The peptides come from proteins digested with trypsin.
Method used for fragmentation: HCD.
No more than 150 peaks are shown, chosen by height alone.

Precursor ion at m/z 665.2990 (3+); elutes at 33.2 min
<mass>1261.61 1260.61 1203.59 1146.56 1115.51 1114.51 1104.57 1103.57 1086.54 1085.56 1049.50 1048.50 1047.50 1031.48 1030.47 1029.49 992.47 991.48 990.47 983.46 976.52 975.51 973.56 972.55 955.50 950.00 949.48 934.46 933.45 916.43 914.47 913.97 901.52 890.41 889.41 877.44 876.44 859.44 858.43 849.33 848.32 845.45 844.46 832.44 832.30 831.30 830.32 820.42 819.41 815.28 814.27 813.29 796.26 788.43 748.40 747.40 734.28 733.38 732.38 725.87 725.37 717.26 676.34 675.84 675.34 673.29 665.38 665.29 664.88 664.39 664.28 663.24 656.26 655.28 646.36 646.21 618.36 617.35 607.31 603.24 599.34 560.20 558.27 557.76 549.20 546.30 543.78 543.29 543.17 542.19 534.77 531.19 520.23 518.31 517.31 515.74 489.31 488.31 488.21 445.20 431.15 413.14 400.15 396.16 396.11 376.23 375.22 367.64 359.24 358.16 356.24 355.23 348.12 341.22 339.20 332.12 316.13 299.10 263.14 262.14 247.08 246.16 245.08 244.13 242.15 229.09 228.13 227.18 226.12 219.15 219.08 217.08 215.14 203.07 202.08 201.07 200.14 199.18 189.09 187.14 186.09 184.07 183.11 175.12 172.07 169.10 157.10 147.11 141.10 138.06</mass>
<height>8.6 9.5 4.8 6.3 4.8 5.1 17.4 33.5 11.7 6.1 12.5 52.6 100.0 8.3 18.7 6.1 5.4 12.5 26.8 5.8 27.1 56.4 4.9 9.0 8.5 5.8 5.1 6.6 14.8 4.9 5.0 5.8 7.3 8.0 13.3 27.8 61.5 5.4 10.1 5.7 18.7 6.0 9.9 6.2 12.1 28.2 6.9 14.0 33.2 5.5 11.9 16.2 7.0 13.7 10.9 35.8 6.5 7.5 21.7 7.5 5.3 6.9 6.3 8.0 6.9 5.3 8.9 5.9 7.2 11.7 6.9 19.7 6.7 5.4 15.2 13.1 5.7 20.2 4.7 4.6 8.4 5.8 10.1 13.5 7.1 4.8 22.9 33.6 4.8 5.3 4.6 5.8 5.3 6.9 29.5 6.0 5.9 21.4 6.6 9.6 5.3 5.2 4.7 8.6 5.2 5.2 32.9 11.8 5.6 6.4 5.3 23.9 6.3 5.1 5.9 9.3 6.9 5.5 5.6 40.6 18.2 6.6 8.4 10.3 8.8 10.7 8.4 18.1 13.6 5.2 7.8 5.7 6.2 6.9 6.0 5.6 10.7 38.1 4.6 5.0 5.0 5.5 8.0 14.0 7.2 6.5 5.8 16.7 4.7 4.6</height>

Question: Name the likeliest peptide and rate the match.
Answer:
1. MDTSNNAGGVGGNSDELLDK (confidence 0.99)

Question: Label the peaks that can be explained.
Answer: 147.11 = y1, 262.14 = y2, 375.22 = y3, 488.31 = y4, 617.35 = y5, 732.38 = y6, 819.41 = y7, 933.45 = y8, 990.47 = y9, 1047.50 = y10, 1146.56 = y11, 1203.59 = y12, 1260.61 = y13, 247.08 = b2, 348.12 = b3, 549.20 = b5, 663.24 = b6, 734.28 = b7, 848.32 = b9, 244.13 = y2-H2O, 599.34 = y5-H2O, 916.43 = y8-NH3, 1029.49 = y10-H2O, 1030.47 = y10-NH3, 515.74 = y10-NH3^2, 531.19 = b5-H2O, 646.21 = b6-NH3, 830.32 = b9-H2O, 831.30 = b9-NH3, 219.08 = a2, 665.29 = precursor^3, 186.09 = int(AGG), 229.09 = int(GGN), 316.13 = int(SNN), 358.16 = int(DEL), 445.20 = int(SDEL), 263.14 = y2 isotope, 376.23 = y3 isotope, 489.31 = y4 isotope, 618.36 = y5 isotope, 733.38 = y6 isotope, 820.42 = y7 isotope, 832.30 = b9-NH3 isotope, 849.33 = b9 isotope, 934.46 = y8 isotope, 991.48 = y9 isotope, 1031.48 = y10-NH3 isotope, 1048.50 = y10 isotope, 1049.50 = y10 2nd isotope, 1261.61 = y13 isotope
Probable second peptide in the scan: LIQVETEGTIAR, 2+, precursor 665.37. Ions: 175.12 = y1, 227.18 = b2, 246.16 = y2, 355.23 = b3, 359.24 = y3, 517.31 = y5, 646.36 = y6, 747.40 = y7, 876.44 = y8, 975.51 = y9, 1103.57 = y10